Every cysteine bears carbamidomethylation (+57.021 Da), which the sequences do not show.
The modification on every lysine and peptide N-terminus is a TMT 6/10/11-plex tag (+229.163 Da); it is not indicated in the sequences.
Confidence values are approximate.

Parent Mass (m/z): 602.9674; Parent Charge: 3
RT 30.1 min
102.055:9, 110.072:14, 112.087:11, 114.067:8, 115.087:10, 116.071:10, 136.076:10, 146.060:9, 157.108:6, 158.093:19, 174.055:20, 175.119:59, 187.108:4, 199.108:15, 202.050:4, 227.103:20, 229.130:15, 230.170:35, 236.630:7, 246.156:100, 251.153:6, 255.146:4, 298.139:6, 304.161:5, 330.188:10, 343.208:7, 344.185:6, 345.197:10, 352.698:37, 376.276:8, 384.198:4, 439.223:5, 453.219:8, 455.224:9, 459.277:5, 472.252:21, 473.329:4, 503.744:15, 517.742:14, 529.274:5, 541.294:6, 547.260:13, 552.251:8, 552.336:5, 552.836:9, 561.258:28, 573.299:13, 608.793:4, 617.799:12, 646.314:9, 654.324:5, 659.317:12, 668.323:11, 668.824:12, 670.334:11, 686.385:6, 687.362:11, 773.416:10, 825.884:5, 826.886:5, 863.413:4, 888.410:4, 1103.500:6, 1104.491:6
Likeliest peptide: DRGEW[Dioxidation]ESLTPEAR
Posterior probability: 0.90
Mods: dioxidation on W5; Chemical formula: C73[13C]4H120N21[15N]O28; Error: +3.1 ppm; Share of listed intensity explained: 67%; Backbone bonds with an ion: 10 of 12; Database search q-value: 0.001; From protein: Ubiquitin conjugation factor E4 A (Ube4a, E9Q735); Position in protein: 779-791; Observed mass: 1805.880 Da; Residues the ladder does not order: G3-E4, P10-E11
Assigned peaks: 102.055 = imm(E) | 112.087 = imm(R-NH3) | 157.108 = y1-H2O | 158.093 = y1-NH3 | 175.119 = y1 | 199.108 = internal TP | 227.103 = internal PE | 229.130 = y2-NH3 | 230.170 = intact tag | 236.630 = y4++ | 246.156 = y2 | 251.153 = b2++ | 298.139 = internal PEA | 344.185 = b4++ | 345.197 = b1 | 453.219 = b5++ | 455.224 = y4-NH3 | 472.252 = y4 | 517.742 = b6++ | 541.294 = b3-NH3 | 552.251 = b7-H2O++ | 561.258 = b7++ | 573.299 = y5 | 608.793 = b8-H2O++ | 617.799 = b8++ | 659.317 = b9-H2O++ | 668.323 = b9++ | 668.824 = b9++ isotope | 670.334 = b4-NH3 | 686.385 = y6 | 687.362 = b4 | 773.416 = y7 | 888.410 = b5-NH3 | 1103.500 = b7-H2O

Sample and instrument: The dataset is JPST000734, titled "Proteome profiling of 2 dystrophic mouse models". organism=Mus musculus. Sample conditions: strain: C57BL/6 background; material: tibialis anterior muscle; health: mixed: healthy and Duchenne muscular dystrophy models; time: 80 weeks of age; multiplexed genotypes: wild type, mdx, mdx52 (3 mice each); fraction: IEF fraction 38. Enzymatic digestion was performed using trypsin. Fragmentation by HCD; spectra measured on Q Exactive.